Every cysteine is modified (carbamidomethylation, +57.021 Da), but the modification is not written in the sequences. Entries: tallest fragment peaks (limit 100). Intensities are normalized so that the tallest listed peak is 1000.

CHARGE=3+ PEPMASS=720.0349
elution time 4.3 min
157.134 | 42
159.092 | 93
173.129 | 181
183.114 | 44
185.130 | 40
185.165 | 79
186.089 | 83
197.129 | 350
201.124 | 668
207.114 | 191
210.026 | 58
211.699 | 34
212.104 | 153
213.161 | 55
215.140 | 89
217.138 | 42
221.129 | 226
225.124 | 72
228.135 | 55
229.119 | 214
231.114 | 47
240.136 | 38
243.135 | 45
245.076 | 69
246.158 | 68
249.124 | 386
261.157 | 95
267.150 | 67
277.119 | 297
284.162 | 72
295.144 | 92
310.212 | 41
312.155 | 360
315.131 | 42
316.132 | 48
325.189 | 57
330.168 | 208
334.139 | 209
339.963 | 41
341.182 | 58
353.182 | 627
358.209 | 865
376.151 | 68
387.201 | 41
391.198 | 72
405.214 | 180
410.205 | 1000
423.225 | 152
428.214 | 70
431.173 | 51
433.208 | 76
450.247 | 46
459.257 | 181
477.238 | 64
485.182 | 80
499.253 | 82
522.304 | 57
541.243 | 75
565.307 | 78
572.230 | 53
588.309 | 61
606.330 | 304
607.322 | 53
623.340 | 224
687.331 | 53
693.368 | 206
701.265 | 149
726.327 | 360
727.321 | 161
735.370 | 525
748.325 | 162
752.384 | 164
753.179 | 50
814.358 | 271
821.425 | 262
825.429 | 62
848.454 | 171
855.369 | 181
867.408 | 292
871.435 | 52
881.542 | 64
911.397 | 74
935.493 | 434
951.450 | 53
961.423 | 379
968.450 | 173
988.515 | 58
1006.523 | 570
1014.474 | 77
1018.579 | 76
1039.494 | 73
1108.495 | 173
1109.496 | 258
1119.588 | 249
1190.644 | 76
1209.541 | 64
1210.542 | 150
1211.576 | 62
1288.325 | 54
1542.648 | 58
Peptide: (-17.03)-QIQGMNAELAIASLEFTPNK 99%
Modified residues: cyclisation to pyroglutamate on the N-terminus; Molecular formula: C95H152N24O31S; Error: +2.4 ppm; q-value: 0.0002
Peaks accounted for: 157.134 [internal-LA-CO] | 173.129 [internal-SL-CO] | 183.114 [internal-SL-H2O] | 185.130 [internal-LA] | 186.089 [internal-QG] | 197.129 [a2] | 201.124 [internal-SL] | 207.114 [b2-H2O] | 212.104 [internal-PN] | 215.140 [internal-EL-CO] | 221.129 [y4-H2O(2+)] | 225.124 [b2] | 231.114 [internal-FT-H2O] | 243.135 [internal-EL] | 249.124 [internal-FT] | 261.157 [y2] | 277.119 [internal-EF] | 312.155 [internal-SLE-H2O] | 315.131 [internal-NAE] | 325.189 [a3] | 330.168 [internal-SLE] | 341.182 [y3-NH3] | 353.182 [b3] | 358.209 [y3] | 410.205 [b4] | 428.214 [internal-NAEL] | 431.173 [internal-QGMN] | 459.257 [y4] | 477.238 [internal-SLEF] | 541.243 [b5] | 588.309 [y5-H2O] | 606.330 [y5] | 726.327 [b7] | 735.370 [y6] | 848.454 [y7] | 855.369 [b8] | 935.493 [y8] | 968.450 [b9] | 988.515 [y9-H2O] | 1006.523 [y9] | 1039.494 [b10] | 1190.644 [y11]

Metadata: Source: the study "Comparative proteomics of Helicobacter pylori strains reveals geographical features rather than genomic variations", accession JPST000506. The proteins had been digested by trypsin.